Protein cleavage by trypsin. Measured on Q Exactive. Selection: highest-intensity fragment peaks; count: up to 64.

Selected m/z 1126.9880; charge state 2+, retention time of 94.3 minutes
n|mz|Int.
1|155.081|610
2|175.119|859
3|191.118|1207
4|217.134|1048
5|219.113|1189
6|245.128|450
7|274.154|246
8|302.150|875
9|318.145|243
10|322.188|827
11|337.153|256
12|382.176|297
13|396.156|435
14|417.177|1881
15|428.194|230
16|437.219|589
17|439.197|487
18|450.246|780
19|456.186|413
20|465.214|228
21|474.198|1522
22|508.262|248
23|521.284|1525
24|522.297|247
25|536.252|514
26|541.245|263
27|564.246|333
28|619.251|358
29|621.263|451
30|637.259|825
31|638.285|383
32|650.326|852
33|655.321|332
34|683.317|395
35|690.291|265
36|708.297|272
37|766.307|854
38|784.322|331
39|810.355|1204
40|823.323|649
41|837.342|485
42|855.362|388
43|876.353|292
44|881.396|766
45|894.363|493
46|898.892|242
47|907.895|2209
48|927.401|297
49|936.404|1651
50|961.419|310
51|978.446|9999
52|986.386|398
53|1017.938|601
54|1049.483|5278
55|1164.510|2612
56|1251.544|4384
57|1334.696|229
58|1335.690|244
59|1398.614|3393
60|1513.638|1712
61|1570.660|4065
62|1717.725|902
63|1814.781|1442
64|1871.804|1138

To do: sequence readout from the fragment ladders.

Precursor m/z 1126.9880, charge 2+, neutral mass 2251.961 Da.

Stepping through the y ions from the C-terminus, beginning from water plus a proton (19.018):
y1 175.119: +156.101 = R
y2 322.188: +147.069 = F
y3 450.246: +128.058 = Q
y4 521.284: +71.038 = A
y5 650.326: +129.042 = E
y6 810.355: +160.029 = C(+57.02)
y7 881.396: +71.041 = A
y8 978.446: +97.050 = P
y9 1049.483: +71.037 = A
y10 1164.510: +115.027 = D
y11 1251.544: +87.034 = S
y12 1398.614: +147.070 = F
y13 1513.638: +115.024 = D
y14 1570.660: +57.022 = G
y15 1717.725: +147.065 = F
y16 1814.781: +97.056 = P
y17 1871.804: +57.023 = G
Step from the last y ion to MH+: 381.16 = a stretch that the mass alone does not identify

From the N-terminus, the b series, with one proton (1.007) as its origin:
b2 219.113: +218.106 = possibly A + F
b3 382.176: +163.063 = Y
b4 439.197: +57.021 = G
b5 536.252: +97.055 = P
b6 683.317: +147.065 = F
b8 855.362: +172.045 = possibly D + G

From these steps alone: [218.106 Da]YGPFGDFSDAPAC(cam)EAQFR.

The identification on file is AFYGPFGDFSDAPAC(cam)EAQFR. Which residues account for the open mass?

The gap of 218.106 is AF, calculated 218.106.
Peptide mass: 2251.963 Da (calculated).

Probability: 0.99
Matched peaks:
y1 +R	175.119
y2 +F	322.188
y3 +Q	450.246
y4 +A	521.284
y5 +E	650.326
y6 +C(cam)	810.355
y7 +A	881.396
y8 +P	978.446
y9 +A	1049.483
y10 +D	1164.510
y11 +S	1251.544
y12 +F	1398.614
y13 +D	1513.638
y14 +G	1570.660
y15 +F	1717.725
y16 +P	1814.781
y16^2+	907.895
y17 +G	1871.804
y17^2+	936.404
y18^2+ +Y	1017.938
b2 +AF	219.113
b3 +Y	382.176
b4 +G	439.197
b5 +P	536.252
b6 +F	683.317
b8 +GD	855.362
y8-NH3	961.419
y16-H2O^2+	898.892
y17-H2O^2+	927.401
a2	191.118
a6	655.321
GP internal	155.081
PF-CO internal	217.134
PF internal	245.128
GPF internal	302.150
YGP internal	318.145
PFGD internal	417.177
FYGP internal	465.214
PFGDF internal	564.246